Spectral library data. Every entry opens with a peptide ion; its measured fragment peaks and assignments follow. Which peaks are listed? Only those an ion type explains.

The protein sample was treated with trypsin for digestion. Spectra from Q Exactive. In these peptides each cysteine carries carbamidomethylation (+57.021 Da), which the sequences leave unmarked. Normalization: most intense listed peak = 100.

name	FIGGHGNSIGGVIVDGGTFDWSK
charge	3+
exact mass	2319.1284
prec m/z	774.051
233.165 [17] "a_2"
234.145 [14] "y_2"
375.200 [26] "b_4"
420.227 [24] "y_3"
499.248 [14] "b_11^2"
535.256 [13] "y_4"
548.787 [12] "b_12^2"
682.324 [14] "y_5"
770.357 [15] "b_8"
840.398 [17] "y_7"
865.435 [18] "b_9-H2O"
883.445 [16] "b_9"
897.414 [66] "y_8"
997.492 [70] "b_11"
1012.440 [95] "y_9"
1030.488 [15] "y_21^2"
1093.511 [7] "y_10-H2O"
1096.560 [100] "b_12"
1111.510 [68] "y_10"
1209.639 [23] "b_13"
1224.595 [20] "y_11"
//
Posterior probability: 99%

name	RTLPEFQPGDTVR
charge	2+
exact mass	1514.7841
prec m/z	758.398
120.082 [28] "Imm-F"
157.109 [12] "y_1-H2O"
175.120 [76] "y_1"
375.238 [97] "y_3"
597.344 [12] "b_5"
749.399 [46] "precursor-H2O^2"
749.893 [100] "precursor-NH3^2"
872.469 [25] "b_7"
919.468 [22] "y_8"
1141.564 [61] "b_10"
1359.669 [10] "y_12"
//
Posterior probability: 99%

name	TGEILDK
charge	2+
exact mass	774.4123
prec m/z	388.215
74.061 [80] "a_1"
84.046 [20] "Imm-E-H2O"
84.082 [23] "Imm-K-NH3"
86.098 [100] "Imm-L/I"
88.041 [4] "Imm-D"
102.056 [9] "Imm-E"
129.103 [37] "y_1-H2O"
130.087 [12] "y_1-NH3"
131.083 [17] "a_2"
147.114 [25] "y_1"
159.078 [26] "b_2"
262.141 [25] "y_2"
288.120 [9] "b_3"
300.159 [5] "internal GEI"
375.227 [16] "y_3"
488.313 [13] "y_4"
617.356 [7] "y_5"
674.377 [27] "y_6"
//
Posterior probability: 99%

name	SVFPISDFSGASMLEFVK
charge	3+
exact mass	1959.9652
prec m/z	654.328
147.113 [40] "y_1"
159.113 [100] "a_2"
183.150 [46] "internal PI-CO"
187.109 [71] "b_2"
201.124 [13] "internal IS"
211.144 [20] "internal PI"
216.099 [6] "internal SGA"
245.131 [15] "internal FP"
246.183 [12] "y_2"
280.168 [7] "internal PIS-H2O"
298.178 [13] "internal PIS"
334.178 [17] "b_3"
358.215 [7] "internal FPI"
390.204 [6] "internal LEF"
393.252 [27] "y_3"
413.206 [46] "internal PISD"
461.212 [6] "internal SMLE"
522.297 [22] "y_4"
560.278 [21] "internal PISDF"
635.380 [58] "y_5"
766.421 [31] "y_6"
853.454 [63] "y_7"
924.488 [16] "y_8"
963.494 [7] "y_9-H2O"
981.511 [37] "y_9"
1068.548 [25] "y_10"
1215.615 [6] "y_11"
1417.664 [19] "y_13"
//
Posterior probability: 99%